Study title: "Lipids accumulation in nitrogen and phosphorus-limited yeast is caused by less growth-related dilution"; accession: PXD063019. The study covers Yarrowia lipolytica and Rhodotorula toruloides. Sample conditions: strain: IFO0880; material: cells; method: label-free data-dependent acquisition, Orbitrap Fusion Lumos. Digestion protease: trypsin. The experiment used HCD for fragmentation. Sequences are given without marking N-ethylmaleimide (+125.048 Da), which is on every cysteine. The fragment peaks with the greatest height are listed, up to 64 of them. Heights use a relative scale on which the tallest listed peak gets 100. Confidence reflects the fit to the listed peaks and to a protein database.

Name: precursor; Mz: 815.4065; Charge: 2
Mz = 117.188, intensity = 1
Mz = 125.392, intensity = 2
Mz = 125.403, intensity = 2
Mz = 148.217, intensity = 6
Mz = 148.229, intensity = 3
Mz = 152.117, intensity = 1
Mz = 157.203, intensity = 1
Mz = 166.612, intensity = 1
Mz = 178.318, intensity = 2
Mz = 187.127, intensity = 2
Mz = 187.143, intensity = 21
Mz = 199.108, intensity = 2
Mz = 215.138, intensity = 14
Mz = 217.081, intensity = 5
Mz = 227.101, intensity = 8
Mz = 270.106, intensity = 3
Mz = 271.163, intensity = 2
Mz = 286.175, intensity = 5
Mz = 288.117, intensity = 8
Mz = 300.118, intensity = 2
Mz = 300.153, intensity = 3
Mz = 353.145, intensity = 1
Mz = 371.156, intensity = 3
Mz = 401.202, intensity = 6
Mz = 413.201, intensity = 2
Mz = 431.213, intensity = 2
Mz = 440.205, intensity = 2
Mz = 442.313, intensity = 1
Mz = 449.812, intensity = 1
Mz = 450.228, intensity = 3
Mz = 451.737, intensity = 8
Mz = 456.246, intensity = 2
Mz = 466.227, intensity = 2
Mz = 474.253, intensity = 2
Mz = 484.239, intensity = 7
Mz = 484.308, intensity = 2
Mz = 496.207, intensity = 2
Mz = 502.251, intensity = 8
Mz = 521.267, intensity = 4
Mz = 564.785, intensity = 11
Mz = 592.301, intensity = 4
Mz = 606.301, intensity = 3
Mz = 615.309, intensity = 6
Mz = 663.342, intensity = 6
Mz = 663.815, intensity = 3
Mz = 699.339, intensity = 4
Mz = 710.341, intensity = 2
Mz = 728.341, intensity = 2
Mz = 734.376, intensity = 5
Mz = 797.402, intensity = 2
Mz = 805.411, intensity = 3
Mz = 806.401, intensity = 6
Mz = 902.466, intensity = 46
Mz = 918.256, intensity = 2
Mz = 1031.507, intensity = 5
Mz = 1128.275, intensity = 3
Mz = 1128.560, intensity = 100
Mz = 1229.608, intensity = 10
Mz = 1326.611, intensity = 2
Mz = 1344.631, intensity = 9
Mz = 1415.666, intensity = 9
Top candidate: TLADTPEPAAAAASTSR
Chance of being right: 0.99
Modified residues: none
Explained intensity: 87%
Measured neutral mass: 1628.798 Da
Order not shown by the fragments: T1-L2, S14-R17
Interpreted peaks:
450.23	y4
521.27	y5
592.30	y6
663.34	y7
734.38	y8
805.41	y9
902.47	y10
451.74	y10^2
1031.51	y11
1128.56	y12
564.79	y12^2
1229.61	y13
615.31	y13^2
1344.63	y14
1415.67	y15
215.14	b2
286.18	b3
401.20	b4
502.25	b5
728.34	b7
606.30	y13-H2O^2
1326.61	y14-H2O
663.82	y14-H2O^2
699.34	y15-H2O^2
484.24	b5-H2O
710.34	b7-H2O
187.14	a2
474.25	a5
806.40	parent-H2O^2
199.11	internal-TP
217.08	internal-DT
227.10	internal-PE
270.11	internal-ADT-H2O
288.12	internal-ADT
300.15	internal-LAD
466.23	internal-PEPAA